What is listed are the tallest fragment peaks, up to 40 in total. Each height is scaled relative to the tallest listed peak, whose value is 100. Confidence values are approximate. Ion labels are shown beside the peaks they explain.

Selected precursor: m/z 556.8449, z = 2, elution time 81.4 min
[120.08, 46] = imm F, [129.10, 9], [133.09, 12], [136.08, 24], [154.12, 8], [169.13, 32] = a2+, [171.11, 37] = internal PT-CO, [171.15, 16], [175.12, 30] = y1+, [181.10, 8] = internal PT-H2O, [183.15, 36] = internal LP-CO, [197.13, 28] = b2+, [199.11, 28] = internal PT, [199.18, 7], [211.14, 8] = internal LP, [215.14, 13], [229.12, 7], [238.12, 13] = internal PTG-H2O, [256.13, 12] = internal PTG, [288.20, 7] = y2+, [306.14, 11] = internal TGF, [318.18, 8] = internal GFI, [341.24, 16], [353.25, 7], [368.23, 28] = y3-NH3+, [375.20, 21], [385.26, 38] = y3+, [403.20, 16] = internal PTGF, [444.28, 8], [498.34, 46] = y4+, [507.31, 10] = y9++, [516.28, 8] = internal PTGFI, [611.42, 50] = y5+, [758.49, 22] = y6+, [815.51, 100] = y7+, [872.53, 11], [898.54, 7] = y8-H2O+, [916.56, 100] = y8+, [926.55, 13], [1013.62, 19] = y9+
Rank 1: VPTGFILPIR (firm)
Calculated monoisotopic mass: 1111.6754 Da
Error: -0.1 ppm
Source protein: C-1-tetrahydrofolate synthase, cytoplasmic (MTHFD1, P11586)
Residues: 880-889
Stretches of unproven order: none

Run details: Species sampled: Homo sapiens. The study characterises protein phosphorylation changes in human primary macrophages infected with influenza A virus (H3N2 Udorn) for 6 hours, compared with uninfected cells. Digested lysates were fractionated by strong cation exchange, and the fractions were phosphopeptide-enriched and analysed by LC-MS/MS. HEPES/NP-40 lysis, reduction, alkylation, in-solution trypsin digestion, C18 desalting, SCX fractionation, Fe-IMAC phosphopeptide enrichment; EASY-nLC C18 nano-LC on a Q Exactive, positive-mode DDA top-10 HCD, 110 min gradient. The sample: material: primary macrophages; treatment: uninfected; time: 6 h; extract: phosphopeptide enrichment (iron affinity); method: Q Exactive positive DDA top10 HCD, 110 min gradient. Note that fragmentation was by HCD.